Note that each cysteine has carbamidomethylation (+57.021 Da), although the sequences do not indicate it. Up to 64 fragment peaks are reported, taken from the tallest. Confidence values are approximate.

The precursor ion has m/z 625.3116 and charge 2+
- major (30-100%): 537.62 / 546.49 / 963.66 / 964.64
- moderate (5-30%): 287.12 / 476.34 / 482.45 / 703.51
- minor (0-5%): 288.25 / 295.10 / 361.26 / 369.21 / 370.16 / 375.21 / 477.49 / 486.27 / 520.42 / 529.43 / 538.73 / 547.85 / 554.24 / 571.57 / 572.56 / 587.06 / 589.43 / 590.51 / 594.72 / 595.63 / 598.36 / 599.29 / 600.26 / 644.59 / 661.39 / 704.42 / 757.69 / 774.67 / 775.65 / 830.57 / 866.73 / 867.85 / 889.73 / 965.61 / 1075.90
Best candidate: SAQPYNLDSVR, very strong, 99%
Molecular formula: C53H84N16O19; Monoisotopic mass: 1248.6099 Da; Cleavages seen: 7 of 10; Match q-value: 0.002; Neutral mass: 1248.609 Da; Cleavage: one end was not made by the enzyme; Order taken from the database: S1-A2, S9-R11
Annotated peaks:
361.26 y3
476.34 y4
589.43 y5
703.51 y6
866.73 y7
963.66 y8
482.45 y8^2
546.49 y9^2
287.12 b3
774.67 b7
537.62 y9-H2O^2
529.43 b5-H2O
477.49 y4 13C
590.51 y5 13C
704.42 y6 13C
775.65 b7 13C
867.85 y7 13C
964.64 y8 13C

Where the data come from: Taxon: Gallus gallus. The sample: strain: Lohmann Tradition laying hens; material: egg vitelline membrane; time: 28 days storage; treatment: storage at 4 °C. Enzyme used for proteolysis: trypsin. Data were collected on LTQ Orbitrap Velos. The fragment scans are low resolution (about ±0.5 m/z).